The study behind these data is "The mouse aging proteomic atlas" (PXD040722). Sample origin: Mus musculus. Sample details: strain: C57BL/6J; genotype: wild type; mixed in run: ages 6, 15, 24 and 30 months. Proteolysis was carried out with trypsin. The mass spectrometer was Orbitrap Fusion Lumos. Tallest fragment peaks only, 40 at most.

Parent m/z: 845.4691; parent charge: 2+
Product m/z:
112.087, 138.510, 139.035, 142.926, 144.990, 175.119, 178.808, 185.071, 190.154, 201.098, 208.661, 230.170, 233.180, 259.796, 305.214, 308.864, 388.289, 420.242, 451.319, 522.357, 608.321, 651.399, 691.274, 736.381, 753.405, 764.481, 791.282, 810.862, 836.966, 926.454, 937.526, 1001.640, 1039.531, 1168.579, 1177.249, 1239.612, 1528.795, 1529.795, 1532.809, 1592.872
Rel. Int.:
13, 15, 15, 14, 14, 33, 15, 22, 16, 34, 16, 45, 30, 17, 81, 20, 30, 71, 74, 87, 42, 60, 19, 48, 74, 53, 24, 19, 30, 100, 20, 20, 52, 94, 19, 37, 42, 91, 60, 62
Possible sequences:
* (tmtpro)-DSTQW(kyn)LEAK(tmtpro) | strong, 90%
Precursor error: +0.4 ppm; Matched intensity: 50%; Backbone bonds with an ion: 7 of 8; Protein match: Dystrophin (Dmd, P11531)
Fragment assignments:
m/z 305.214: tag ion
m/z 420.242: b1
m/z 451.319: y1
m/z 522.357: y2
m/z 608.321: b3
m/z 651.399: y3
m/z 736.381: b4
m/z 764.481: y4
m/z 926.454: b5
m/z 937.526: y5-NH3
m/z 1039.531: b6
m/z 1168.579: b7
m/z 1239.612: b8